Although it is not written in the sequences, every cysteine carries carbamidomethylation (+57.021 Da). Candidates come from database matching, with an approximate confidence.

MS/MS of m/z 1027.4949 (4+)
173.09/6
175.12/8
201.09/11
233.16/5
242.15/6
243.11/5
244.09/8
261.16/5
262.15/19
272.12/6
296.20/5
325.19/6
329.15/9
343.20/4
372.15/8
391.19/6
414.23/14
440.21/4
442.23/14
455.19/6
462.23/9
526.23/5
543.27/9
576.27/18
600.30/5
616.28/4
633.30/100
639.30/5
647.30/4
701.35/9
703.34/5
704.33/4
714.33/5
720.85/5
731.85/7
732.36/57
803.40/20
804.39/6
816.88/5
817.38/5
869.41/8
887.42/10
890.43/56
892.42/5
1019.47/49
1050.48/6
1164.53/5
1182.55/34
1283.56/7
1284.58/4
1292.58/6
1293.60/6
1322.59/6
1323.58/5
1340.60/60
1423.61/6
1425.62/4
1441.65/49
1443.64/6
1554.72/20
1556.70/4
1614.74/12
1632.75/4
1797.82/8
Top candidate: unknown
Observed mass: 4105.950 Da

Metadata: organism=Homo sapiens. The sample: material: cells; extract: streptavidin pull-down of biotinylated proteins. Enzyme used for proteolysis: trypsin. Spectrometer: Q Exactive HF. Expect fragment mass errors of up to 0.5 m/z.